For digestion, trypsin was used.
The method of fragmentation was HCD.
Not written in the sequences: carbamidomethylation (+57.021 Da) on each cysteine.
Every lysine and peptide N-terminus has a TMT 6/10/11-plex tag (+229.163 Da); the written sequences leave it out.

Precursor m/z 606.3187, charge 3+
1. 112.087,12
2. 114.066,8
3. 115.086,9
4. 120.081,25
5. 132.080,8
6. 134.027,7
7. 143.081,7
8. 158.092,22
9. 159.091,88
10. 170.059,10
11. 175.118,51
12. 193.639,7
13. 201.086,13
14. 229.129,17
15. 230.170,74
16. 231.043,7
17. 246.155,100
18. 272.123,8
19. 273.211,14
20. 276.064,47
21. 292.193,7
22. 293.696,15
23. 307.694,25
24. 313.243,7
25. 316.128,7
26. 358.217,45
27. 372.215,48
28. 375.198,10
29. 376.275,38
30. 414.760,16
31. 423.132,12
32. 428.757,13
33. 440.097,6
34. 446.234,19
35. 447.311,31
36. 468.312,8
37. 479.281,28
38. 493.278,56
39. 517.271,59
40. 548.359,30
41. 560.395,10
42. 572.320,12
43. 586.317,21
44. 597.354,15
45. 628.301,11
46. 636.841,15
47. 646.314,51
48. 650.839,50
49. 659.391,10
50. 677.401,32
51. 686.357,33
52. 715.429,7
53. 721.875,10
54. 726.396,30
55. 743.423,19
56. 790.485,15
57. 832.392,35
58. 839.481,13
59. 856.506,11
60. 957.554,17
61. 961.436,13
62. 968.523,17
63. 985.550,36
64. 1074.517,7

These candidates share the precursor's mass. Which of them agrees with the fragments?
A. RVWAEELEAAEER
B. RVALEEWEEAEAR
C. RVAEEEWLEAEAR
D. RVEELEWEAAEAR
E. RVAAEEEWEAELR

Selected: D, RVEELEWEAAEAR. b and y ions with a match: 2 for A, 7 for B, 7 for C, 21 for D and 2 for E.

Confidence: very high
Interpreted peaks: {"175.118": "y(1) +R", "246.155": "y(2) +A", "375.198": "y(3) +E", "446.234": "y(4) +A", "517.271": "y(5) +A", "646.314": "y(6) +E", "832.392": "y(7) +W", "961.436": "y(8) +E", "1074.517": "y(9) +L", "193.639": "b(1)++ +R", "307.694": "b(3)++ +VE", "743.423": "b(4) +E", "372.215": "b(4)++", "856.506": "b(5) +L", "428.757": "b(5)++", "985.550": "b(6) +E", "493.278": "b(6)++", "586.317": "b(7)++ +W", "650.839": "b(8)++ +E", "686.357": "b(9)++ +A", "721.875": "b(10)++ +A", "158.092": "y(1)-NH3", "229.129": "y(2)-NH3", "628.301": "y(6)-H2O", "468.312": "b(2)-NH3", "597.354": "b(3)-NH3", "726.396": "b(4)-NH3", "839.481": "b(5)-NH3", "968.523": "b(6)-NH3", "715.429": "a(4)", "957.554": "a(6)", "115.086": "int(AA-CO)", "143.081": "int(AA)", "201.086": "int(EA)", "272.123": "int(EAA)", "316.128": "int(EW)", "112.087": "imm. R-NH3", "159.091": "imm. W", "230.170": "whole tag"}